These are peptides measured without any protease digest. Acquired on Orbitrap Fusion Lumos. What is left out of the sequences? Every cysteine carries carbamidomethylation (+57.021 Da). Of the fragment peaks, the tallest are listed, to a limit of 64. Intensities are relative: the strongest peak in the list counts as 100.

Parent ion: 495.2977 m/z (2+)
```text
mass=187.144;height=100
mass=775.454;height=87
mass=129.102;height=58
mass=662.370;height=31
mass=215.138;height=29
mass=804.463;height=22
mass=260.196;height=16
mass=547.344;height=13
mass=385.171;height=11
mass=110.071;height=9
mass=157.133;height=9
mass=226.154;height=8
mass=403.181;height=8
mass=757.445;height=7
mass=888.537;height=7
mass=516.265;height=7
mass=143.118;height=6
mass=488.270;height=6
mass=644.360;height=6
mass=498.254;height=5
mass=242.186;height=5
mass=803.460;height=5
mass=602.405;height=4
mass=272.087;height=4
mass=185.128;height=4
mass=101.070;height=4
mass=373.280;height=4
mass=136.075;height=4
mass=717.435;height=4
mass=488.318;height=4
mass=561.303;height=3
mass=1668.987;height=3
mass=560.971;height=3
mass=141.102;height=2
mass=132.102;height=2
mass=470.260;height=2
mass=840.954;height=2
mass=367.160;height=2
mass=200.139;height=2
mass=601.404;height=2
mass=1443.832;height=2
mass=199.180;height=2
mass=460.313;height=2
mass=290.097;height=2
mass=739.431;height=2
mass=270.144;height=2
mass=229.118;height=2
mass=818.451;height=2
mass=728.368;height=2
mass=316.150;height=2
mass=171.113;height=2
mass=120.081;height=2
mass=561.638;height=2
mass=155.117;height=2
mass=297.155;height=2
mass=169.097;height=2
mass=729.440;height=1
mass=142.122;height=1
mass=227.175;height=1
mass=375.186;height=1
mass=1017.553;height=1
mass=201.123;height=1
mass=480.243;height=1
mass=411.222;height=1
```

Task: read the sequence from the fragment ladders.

The precursor sits at m/z 495.2977 with charge 2+, so the neutral mass is 988.581 Da.

y series read C-terminus first; origin at water plus a proton (19.018):
y1 132.102: +113.084 = L/I
y2 260.196: +128.094 = K
y3 373.280: +113.084 = L/I
y4 460.313: +87.033 = S
y5 547.344: +87.031 = S
y6 662.370: +115.026 = D
y7 775.454: +113.084 = L/I
y8 888.537: +113.083 = L/I
The gap from the last y ion to the whole peptide (MH+) is 101.05, which corresponds to T

matched_peptide = TLLDSSLKL; calculated_mass = 988.580 Da. The steps do not tell L from I, so the letters chosen there are not shown by the ladders.

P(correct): 0.99
Peak assignments: a2 at 187.144; y7 at 775.454; y6 at 662.370; b2 at 215.138; y2 at 260.196; y5 at 547.344; int LDSS at 403.181; y7-H2O at 757.445; y8 at 888.537; y6-H2O at 644.360; y2-H2O at 242.186; int DSS-H2O at 272.087; y3 at 373.280; y1 at 132.102; int LL-CO at 199.180; y4 at 460.313; int DSS at 290.097; int LD at 229.118; int LDS at 316.150; int LL at 227.175; int SL at 201.123